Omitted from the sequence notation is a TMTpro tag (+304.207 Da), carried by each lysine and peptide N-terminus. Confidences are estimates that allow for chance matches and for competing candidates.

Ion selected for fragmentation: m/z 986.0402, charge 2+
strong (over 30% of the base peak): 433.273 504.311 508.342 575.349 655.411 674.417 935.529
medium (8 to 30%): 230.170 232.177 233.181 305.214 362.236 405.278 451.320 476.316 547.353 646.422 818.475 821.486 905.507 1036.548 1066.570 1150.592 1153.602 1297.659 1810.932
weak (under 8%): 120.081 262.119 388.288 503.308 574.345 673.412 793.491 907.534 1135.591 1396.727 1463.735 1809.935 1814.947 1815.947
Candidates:
  GAAAVFNMSYFGK, firm
Molecular formula: C79[13C]14H141N17[15N]4O23S | Monoisotopic mass: 1970.0581 Da | Precursor error: +3.9 ppm | Share of listed intensity explained: 88% | Bond coverage: 12 of 12 | From protein: Sarcosine dehydrogenase, mitochondrial (Sardh, Q99LB7) | Location: 567-579 | Taxon: Mus musculus
Peak assignments:
120.08 immonium F
262.12 internal FN
305.21 tag ion
362.24 b1
405.28 a2
433.27 b2
451.32 y1
476.32 a3
504.31 b3
508.34 y2
547.35 a4
575.35 b4
646.42 a5
655.41 y3
674.42 b5
793.49 a6
818.48 y4
821.49 b6
905.51 y5
907.53 a7
935.53 b7
1036.55 y6
1066.57 b8
1135.59 b9-H2O
1150.59 y7
1153.60 b9
1297.66 y8
1396.73 y9
1463.74 b11

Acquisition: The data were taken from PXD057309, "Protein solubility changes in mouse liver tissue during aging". Source species: Mus musculus. Cleaved with trypsin. Fragmentation by HCD; spectra measured on Orbitrap Exploris 480.